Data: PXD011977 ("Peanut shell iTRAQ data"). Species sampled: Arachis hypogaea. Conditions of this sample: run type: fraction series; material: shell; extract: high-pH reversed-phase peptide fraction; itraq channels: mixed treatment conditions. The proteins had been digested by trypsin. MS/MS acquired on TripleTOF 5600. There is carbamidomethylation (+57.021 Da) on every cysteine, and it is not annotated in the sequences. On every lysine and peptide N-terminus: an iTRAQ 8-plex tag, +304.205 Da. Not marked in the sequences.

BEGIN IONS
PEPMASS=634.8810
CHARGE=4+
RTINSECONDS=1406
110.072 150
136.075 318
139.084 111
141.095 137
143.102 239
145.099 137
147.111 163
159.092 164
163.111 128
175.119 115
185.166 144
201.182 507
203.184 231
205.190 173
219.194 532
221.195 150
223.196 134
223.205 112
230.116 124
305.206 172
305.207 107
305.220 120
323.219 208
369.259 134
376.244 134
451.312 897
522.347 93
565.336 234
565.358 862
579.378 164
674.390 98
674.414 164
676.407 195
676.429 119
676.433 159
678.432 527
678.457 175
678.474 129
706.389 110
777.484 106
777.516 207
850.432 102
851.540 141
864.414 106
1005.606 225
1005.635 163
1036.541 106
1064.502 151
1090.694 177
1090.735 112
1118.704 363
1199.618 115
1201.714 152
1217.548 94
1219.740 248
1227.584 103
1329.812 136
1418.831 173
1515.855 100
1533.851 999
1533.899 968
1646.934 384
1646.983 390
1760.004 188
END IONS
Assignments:
- 369.26: b1^2
- 451.31: y1
- 565.36: y2
- 674.41: b8^2
- 678.46: y3
- 777.52: y4
- 851.54: b3
- 1005.64: b5
- 1118.70: b6
- 1219.74: b7
- 1329.81: b8-H2O
- 1418.83: b9
- 1515.86: b10-H2O
- 1533.90: b10
- 1646.98: b11
Proposed sequence: KGGPGITQADLLVINK (high, 99%)
Mods: only the fixed ones | Monoisotopic mass: 2535.5516 Da | Error: -22.3 ppm | Share of listed intensity explained: 35%